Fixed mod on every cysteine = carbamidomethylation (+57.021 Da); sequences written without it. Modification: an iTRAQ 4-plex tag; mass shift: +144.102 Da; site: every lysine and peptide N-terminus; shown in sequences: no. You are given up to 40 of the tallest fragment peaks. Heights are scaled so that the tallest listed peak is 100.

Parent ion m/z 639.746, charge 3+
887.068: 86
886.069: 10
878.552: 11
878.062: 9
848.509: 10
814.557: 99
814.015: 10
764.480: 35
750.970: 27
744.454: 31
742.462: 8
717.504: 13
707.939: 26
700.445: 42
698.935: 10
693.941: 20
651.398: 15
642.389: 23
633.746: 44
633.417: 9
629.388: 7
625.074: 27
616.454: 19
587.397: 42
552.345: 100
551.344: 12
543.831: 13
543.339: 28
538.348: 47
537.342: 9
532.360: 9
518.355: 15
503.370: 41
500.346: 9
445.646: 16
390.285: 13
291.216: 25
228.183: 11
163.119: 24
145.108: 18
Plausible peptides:
1. KTPESKPTILVK [99%]
Elemental formula: C77[13C]12H157N19[15N]4O22
From protein: RRP15-like protein (RRP15, Q9Y3B9)
Residues: 103-114
Measured neutral mass: 1916.216 Da
Peaks accounted for: y1 = 291.22, y2 = 390.29, y3 = 503.37, y4 = 616.45, y5 = 717.50, y6 = 814.56, y8++ = 587.40, y10++ = 700.45, y11++ = 750.97, b2 = 518.36, b4 = 744.45, b6++ = 552.35, b8++ = 651.40, b9++ = 707.94, b10++ = 764.48, b11++ = 814.02, y11-NH3++ = 742.46, b2-H2O = 500.35, b6-H2O++ = 543.34, b6-NH3++ = 543.83, b8-H2O++ = 642.39, b9-H2O++ = 698.94, p-H2O+++ = 633.75, tag ion = 145.11

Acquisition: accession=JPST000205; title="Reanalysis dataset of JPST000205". The analysed material came from Homo sapiens. Recorded for this sample: strain: HCT116; material: cells; health: colorectal cancer; itraq mix: metastatic clone (116, 117) vs non-metastatic parent clone (114, 115). Enzyme used for proteolysis: trypsin. Mass spectrometer: LTQ Orbitrap Velos.